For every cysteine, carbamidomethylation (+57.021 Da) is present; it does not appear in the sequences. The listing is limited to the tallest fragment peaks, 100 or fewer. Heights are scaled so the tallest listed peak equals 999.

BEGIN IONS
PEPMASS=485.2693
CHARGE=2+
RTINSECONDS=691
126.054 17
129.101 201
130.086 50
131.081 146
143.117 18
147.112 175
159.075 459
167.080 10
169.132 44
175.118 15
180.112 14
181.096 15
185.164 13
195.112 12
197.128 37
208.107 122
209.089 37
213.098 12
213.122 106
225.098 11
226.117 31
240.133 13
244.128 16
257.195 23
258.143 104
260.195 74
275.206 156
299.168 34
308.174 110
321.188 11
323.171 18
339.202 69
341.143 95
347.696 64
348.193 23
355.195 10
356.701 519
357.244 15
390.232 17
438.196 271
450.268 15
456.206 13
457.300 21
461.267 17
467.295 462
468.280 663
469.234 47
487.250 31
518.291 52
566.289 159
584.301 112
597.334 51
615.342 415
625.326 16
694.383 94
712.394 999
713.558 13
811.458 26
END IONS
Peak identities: [(129.101, "y1-H2O"), (130.086, "y1-NH3"), (131.081, "a2"), (147.112, "y1"), (159.075, "b2"), (169.132, "internal-VP-CO"), (195.112, "internal-PP"), (197.128, "internal-VP"), (226.117, "internal-PGA"), (240.133, "b3-H2O"), (244.128, "internal-DK"), (257.195, "y2-H2O"), (258.143, "b3"), (275.206, "y2"), (299.168, "y6-H2O++"), (308.174, "y6++"), (323.171, "internal-PPGA"), (341.143, "internal-PGAD"), (347.696, "y7-H2O++"), (355.195, "b4"), (356.701, "y7++"), (390.232, "y3"), (438.196, "internal-PPGAD"), (461.267, "y4"), (469.234, "internal-PGADK"), (518.291, "y5"), (566.289, "internal-PPGADK"), (597.334, "y6-H2O"), (615.342, "y6"), (694.383, "y7-H2O"), (712.394, "y7"), (811.458, "y8")]
Plausible peptides:
- SAVPPGADKK (confident)
Mods: none; Chemical formula: C42H72N12O14; Precursor mass error: -5.2 ppm; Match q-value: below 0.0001; Species: Homo sapiens; Measured neutral mass: 968.524 Da

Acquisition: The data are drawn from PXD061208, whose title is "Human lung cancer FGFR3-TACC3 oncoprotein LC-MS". Derived from Homo sapiens. Recorded for this sample: strain: A549; material: cell lysate immunoprecipitate; extract: anti-FLAG immunoprecipitation. Digestion was done with trypsin. Data were collected with HCD fragmentation on Orbitrap Exploris 480.